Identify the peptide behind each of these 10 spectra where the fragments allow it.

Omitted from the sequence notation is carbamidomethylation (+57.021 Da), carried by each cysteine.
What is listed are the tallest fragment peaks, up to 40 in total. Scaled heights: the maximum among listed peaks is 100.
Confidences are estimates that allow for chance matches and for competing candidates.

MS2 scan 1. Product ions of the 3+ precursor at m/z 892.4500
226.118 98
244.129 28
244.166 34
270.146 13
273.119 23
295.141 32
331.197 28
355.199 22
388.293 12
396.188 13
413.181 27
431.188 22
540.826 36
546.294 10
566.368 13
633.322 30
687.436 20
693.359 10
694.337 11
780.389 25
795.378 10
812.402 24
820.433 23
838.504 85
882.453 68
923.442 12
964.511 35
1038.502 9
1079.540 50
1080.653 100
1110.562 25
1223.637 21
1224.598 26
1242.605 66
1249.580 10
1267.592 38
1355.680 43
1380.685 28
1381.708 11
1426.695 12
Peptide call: VVETFANKSGQSALYDALFSSQSPK picked at isotope +1
Certainty: high
Peak labels:
m/z 1242.605: y11
m/z 1079.540: y10
m/z 1355.680: y12
m/z 964.511: y9
m/z 244.166: y2
m/z 633.322: y6
m/z 331.197: y3
m/z 1224.598: y11-18
m/z 780.389: y7
m/z 812.402: y15-18^2
m/z 273.119: internal SGQ
m/z 546.294: y5

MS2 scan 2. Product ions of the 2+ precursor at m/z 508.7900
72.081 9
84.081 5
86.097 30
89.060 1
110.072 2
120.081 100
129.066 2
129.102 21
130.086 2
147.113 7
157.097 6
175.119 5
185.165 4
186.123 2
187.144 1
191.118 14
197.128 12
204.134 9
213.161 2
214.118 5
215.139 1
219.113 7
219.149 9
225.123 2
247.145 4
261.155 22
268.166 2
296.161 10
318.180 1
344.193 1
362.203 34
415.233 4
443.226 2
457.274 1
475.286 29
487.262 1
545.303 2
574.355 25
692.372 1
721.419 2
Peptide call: (-17.03)-QIAFVITGGK
Certainty: high
Peak labels:
m/z 120.081: imm(F)
m/z 362.203: y4
m/z 86.097: imm(L/I)
m/z 475.286: y5
m/z 574.355: y6
m/z 261.155: y3
m/z 129.102: y1-18
m/z 191.118: internal AF-28
m/z 197.128: a2
m/z 296.161: b3
m/z 72.081: imm(V)
m/z 204.134: y2
m/z 219.149: internal FV-28
m/z 147.113: y1
m/z 219.113: internal AF
m/z 84.081: imm(K-17)
m/z 185.165: internal VI-28
m/z 415.233: a4
m/z 247.145: internal FV
m/z 213.161: internal VI
m/z 721.419: y7
m/z 130.086: y1-17
m/z 186.123: y2-18
m/z 443.226: b4
m/z 225.123: b2
m/z 268.166: a3
m/z 215.139: internal IT
m/z 344.193: y4-18
m/z 318.180: internal AFV
m/z 457.274: y5-18
m/z 187.144: internal IT-28

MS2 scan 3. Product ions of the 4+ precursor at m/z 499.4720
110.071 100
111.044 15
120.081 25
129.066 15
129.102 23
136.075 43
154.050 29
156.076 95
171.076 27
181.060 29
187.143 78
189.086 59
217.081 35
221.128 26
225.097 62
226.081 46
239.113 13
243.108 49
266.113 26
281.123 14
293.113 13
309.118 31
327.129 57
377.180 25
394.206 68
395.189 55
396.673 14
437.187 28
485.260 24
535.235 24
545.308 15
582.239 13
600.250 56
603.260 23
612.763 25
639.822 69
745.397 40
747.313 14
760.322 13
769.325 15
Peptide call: ENTIAGAN(+0.98)HTHTFYGHSH
Certainty: high
Peak labels:
m/z 110.071: imm(H)
m/z 156.076: y1
m/z 225.097: y2-18
m/z 327.129: b3-18
m/z 600.250: y5
m/z 243.108: y2
m/z 226.081: b2-18
m/z 136.075: imm(Y)
m/z 437.187: y4
m/z 120.081: imm(F)
m/z 603.260: y10-18^2
m/z 129.066: internal AG
m/z 769.325: y14^2
m/z 747.313: y6
m/z 760.322: y14-18^2
m/z 239.113: internal HT
m/z 582.239: y5-18

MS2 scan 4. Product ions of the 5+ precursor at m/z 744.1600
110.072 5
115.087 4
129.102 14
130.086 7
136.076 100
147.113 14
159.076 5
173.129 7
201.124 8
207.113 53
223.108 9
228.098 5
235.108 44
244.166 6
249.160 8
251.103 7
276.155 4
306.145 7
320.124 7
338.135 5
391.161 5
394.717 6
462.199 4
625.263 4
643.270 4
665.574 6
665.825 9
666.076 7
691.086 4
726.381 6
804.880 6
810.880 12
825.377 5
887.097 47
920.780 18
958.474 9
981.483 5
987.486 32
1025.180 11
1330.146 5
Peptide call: YAASSYLSLTPEQWKSHRSYSCRVTHEGSTVE
Certainty: low
Peak labels:
m/z 136.076: imm(Y)
m/z 207.113: a2
m/z 235.108: b2
m/z 223.108: internal SY-28
m/z 201.124: internal LS
m/z 306.145: b3
m/z 251.103: internal SY
m/z 173.129: internal LS-28
m/z 320.124: internal SSY-18
m/z 825.377: b8-18
m/z 159.076: internal AS
m/z 338.135: internal SSY
m/z 110.072: imm(H)
m/z 625.263: b6-18
m/z 462.199: b5-18
m/z 643.270: b6

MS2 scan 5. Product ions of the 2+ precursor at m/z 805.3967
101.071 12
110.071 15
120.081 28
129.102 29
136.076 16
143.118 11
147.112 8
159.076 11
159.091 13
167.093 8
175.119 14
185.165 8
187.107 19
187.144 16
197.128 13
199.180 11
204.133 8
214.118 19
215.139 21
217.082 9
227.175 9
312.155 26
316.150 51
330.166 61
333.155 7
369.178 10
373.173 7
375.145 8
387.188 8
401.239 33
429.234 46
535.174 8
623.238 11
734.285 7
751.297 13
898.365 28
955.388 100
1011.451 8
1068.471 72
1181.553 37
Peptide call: ITDVIIGFQACCRG
Certainty: very high
Peak labels:
m/z 955.388: y8
m/z 1068.471: y9
m/z 330.166: b3
m/z 316.150: internal TDV
m/z 429.234: b4
m/z 1181.553: y10
m/z 401.239: a4
m/z 120.081: imm(F)
m/z 898.365: y7
m/z 312.155: b3-18
m/z 215.139: b2
m/z 187.144: a2
m/z 197.128: b2-18
m/z 751.297: y6
m/z 101.071: imm(Q)
m/z 623.238: y5
m/z 199.180: internal II-28
m/z 227.175: internal II
m/z 217.082: internal TD
m/z 375.145: y3-17
m/z 535.174: y4-17
m/z 333.155: internal GFQ

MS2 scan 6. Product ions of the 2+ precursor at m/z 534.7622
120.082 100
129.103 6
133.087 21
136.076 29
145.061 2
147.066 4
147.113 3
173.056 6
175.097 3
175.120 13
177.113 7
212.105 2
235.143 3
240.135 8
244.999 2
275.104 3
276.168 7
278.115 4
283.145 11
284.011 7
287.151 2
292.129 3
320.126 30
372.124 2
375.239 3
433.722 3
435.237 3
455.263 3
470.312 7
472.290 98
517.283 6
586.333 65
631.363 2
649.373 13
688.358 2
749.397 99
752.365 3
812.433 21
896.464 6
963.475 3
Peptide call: DGFYNPVTR
Certainty: very high
Peak labels:
m/z 120.082: imm(F)
m/z 749.397: y6
m/z 472.290: y4
m/z 586.333: y5
m/z 320.126: b3
m/z 136.076: imm(Y)
m/z 175.120: y1
m/z 276.168: y2
m/z 896.464: y7
m/z 173.056: b2
m/z 278.115: internal YN
m/z 455.263: y4-17
m/z 292.129: a3
m/z 375.239: y3
m/z 212.105: internal NP
m/z 145.061: a2

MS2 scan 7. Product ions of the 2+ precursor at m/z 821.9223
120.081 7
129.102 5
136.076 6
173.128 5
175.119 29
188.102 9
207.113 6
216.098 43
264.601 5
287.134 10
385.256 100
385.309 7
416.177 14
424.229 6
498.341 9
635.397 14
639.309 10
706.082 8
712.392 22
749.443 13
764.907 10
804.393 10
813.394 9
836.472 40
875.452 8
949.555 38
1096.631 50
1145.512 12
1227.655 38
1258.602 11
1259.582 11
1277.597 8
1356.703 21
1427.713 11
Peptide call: NTAEMFLSNHIPLR
Certainty: very high
Peak labels:
m/z 385.256: y3
m/z 1096.631: y9
m/z 216.098: b2
m/z 836.472: y7
m/z 949.555: y8
m/z 1227.655: y10
m/z 175.119: y1
m/z 1356.703: y11
m/z 416.177: b4
m/z 635.397: y5
m/z 749.443: y6
m/z 1145.512: b10
m/z 1258.602: b11
m/z 287.134: b3
m/z 764.907: y13^2
m/z 498.341: y4
m/z 188.102: a2
m/z 813.394: precursor-17^2
m/z 120.081: imm(F)

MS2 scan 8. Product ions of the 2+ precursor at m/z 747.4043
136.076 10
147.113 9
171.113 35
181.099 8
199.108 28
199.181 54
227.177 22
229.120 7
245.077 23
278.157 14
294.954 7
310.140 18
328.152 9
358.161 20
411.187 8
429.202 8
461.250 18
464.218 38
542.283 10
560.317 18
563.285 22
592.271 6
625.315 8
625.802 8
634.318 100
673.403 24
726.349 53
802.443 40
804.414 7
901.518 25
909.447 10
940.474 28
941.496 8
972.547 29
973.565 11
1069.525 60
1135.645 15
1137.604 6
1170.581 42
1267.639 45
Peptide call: ILPTETIYVGEMK
Certainty: very high
Peak labels:
m/z 634.318: y11^2
m/z 1069.525: y9
m/z 199.181: a2
m/z 726.349: y6
m/z 1267.639: y11
m/z 1170.581: y10
m/z 464.218: y4
m/z 171.113: internal PT-28
m/z 940.474: y8
m/z 199.108: internal PT
m/z 227.177: b2
m/z 563.285: y5
m/z 310.140: internal PTE-18
m/z 278.157: y2
m/z 542.283: internal PTETI
m/z 136.076: imm(Y)
m/z 328.152: internal PTE
m/z 147.113: y1
m/z 625.315: y11-18^2
m/z 429.202: internal PTET
m/z 625.802: y11-17^2
m/z 181.099: internal PT-18

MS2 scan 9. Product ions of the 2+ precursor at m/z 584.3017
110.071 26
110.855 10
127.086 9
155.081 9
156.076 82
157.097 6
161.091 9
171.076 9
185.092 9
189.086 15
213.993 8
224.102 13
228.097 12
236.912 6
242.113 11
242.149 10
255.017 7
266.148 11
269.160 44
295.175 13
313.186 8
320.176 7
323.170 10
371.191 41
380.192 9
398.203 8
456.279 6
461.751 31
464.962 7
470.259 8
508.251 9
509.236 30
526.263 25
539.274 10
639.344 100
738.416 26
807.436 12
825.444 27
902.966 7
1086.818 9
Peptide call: TSGPSVIQEIH
Certainty: very high
Peak labels:
m/z 639.344: y5
m/z 156.076: y1
m/z 269.160: y2
m/z 371.191: internal IQE
m/z 461.751: y8^2
m/z 509.236: y4-17
m/z 825.444: y7
m/z 738.416: y6
m/z 110.071: imm(H)
m/z 526.263: y4
m/z 189.086: b2
m/z 224.102: internal SGP-18
m/z 807.436: y7-18
m/z 228.097: b3-18
m/z 242.113: internal SGP
m/z 242.149: internal IQ
m/z 185.092: internal PS
m/z 380.192: y3-18
m/z 171.076: b2-18
m/z 127.086: internal GP-28
m/z 508.251: y4-18
m/z 155.081: internal GP
m/z 161.091: a2
m/z 470.259: internal VIQE
m/z 398.203: y3
m/z 320.176: y5^2
m/z 157.097: internal PS-28

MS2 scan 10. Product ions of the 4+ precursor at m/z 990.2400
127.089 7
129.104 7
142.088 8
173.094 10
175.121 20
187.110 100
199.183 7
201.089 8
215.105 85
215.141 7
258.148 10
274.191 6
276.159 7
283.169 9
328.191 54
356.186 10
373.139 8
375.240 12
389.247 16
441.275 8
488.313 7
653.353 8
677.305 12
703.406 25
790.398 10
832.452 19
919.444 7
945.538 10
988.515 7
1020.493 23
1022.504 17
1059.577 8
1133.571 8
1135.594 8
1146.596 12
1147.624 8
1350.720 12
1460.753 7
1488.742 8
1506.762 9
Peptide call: (+43.01)-AVESIQDSPLPKKAEGDLGPSWVCGFSNLESQVLEK
Certainty: low
Peak labels:
m/z 703.406: y6
m/z 832.452: y7
m/z 389.247: y3
m/z 1350.720: y12
m/z 945.538: y8
m/z 258.148: y2-18
m/z 1059.577: y9
m/z 488.313: y4
m/z 276.159: y2
m/z 129.104: y1-18

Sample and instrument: The sample analysed here came from Homo sapiens. MS/MS fragmentation: HCD.